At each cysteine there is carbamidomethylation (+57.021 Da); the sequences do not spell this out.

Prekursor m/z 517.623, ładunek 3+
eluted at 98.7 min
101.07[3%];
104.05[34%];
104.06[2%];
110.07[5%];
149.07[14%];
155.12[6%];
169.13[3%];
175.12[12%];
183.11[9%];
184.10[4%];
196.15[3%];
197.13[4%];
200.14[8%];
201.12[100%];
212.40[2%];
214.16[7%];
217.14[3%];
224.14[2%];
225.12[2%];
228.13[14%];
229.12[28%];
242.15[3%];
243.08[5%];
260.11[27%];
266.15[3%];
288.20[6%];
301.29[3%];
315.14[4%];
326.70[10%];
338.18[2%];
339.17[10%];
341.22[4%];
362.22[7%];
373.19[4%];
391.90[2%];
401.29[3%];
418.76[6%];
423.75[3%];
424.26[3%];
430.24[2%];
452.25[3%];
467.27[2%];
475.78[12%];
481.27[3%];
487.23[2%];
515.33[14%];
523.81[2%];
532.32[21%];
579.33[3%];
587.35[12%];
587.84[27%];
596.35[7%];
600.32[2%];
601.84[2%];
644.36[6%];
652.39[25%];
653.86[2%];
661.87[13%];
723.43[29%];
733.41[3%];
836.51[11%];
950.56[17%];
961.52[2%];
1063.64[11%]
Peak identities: 175.12: y1 +R | 288.20: y2 +L | 401.29: y3 +I | 515.33: y4 +N | 652.39: y5 +H | 326.70: y5(2+) | 723.43: y6 +A | 362.22: y6(2+) | 836.51: y7 +L | 418.76: y7(2+) | 950.56: y8 +N | 475.78: y8(2+) | 1063.64: y9 +L | 532.32: y9(2+) | 596.35: y10(2+) +Q | 661.87: y11(2+) +M | 229.12: b2 +N(+0.98)L | 467.27: y8-17(2+) | 523.81: y9-17(2+) | 587.84: y10-17(2+) | 201.12: a2 | 200.14: LN-28 internal | 214.16: QL-28 internal | 228.13: LN internal | 242.15: QL internal | 260.11: MQ internal | 341.22: LNL internal | 373.19: LMQ internal | 487.23: MQLN internal | 101.07: imm Q | 104.05: imm M | 110.07: imm H
Leading candidate: N(+0.98)LMQLNLAHNILR
Match confidence: 0.85
Alternative assignments: NLMQLNLAHNILR picked at isotope +1 [0.15]
Deamidation and a 13C precursor both add about 1 Da.
Modifications: deamidation on N1; Molecular formula: C67H115N21O19S; Theoretical neutral mass: 1549.8399 Da; Intensity explained: 78%; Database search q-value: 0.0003; From protein: Prolargin (PRELP, P51888); Position in protein: 222-234; Organism: Homo sapiens; Order not shown by the fragments: N1-L2

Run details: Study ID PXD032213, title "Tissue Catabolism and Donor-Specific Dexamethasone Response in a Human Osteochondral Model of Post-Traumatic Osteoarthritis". The sample was sourced from Homo sapiens. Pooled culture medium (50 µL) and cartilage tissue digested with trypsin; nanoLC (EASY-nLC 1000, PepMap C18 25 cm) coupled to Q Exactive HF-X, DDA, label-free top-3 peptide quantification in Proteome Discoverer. Experimental condition: material: articular cartilage; clinical group: normal (Collins grade 0-1); treatment: no treatment; time: 21 days culture; medium: low-glucose phenol red-free DMEM. Enzyme used for proteolysis: trypsin. The peptide ions were fragmented by HCD; the mass spectrometer was Q Exactive HF-X.